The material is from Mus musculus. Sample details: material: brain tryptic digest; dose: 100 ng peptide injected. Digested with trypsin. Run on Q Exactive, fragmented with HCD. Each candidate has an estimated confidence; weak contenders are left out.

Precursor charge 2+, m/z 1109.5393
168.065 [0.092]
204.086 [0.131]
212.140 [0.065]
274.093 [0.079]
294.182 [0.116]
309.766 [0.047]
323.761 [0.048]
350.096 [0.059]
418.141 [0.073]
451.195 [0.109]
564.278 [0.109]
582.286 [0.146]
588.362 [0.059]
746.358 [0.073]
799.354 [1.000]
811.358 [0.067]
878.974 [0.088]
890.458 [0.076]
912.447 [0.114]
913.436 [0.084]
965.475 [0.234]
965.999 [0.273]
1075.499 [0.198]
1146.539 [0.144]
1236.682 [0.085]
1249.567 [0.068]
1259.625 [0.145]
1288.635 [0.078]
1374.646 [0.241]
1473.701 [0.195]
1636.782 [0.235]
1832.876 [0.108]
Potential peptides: {"GSSGPPVYVDLAYIPNHC[Carbamidomethyl]SGK": "high"}
Formula: C98H148N26O31S | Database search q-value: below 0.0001 | Species: Mus musculus | Measured neutral mass: 2217.064 Da
What each peak is:
168.065 [0.092] <?>
204.086 [0.131] <?>
212.140 [0.065] <?>
274.093 [0.079] <?>
294.182 [0.116] <PPV internal>
309.766 [0.047] <?>
323.761 [0.048] <?>
350.096 [0.059] <?>
418.141 [0.073] <?>
451.195 [0.109] <y4>
564.278 [0.109] <b7-18>
582.286 [0.146] <b7>
588.362 [0.059] <?>
746.358 [0.073] <?>
799.354 [1.000] <y7>
811.358 [0.067] <?>
878.974 [0.088] <?>
890.458 [0.076] <?>
912.447 [0.114] <y8>
913.436 [0.084] <?>
965.475 [0.234] <y17^2>
965.999 [0.273] <?>
1075.499 [0.198] <y9>
1146.539 [0.144] <y10>
1236.682 [0.085] <?>
1249.567 [0.068] <?>
1259.625 [0.145] <y11>
1288.635 [0.078] <b13-18>
1374.646 [0.241] <y12>
1473.701 [0.195] <y13>
1636.782 [0.235] <y14>
1832.876 [0.108] <y16>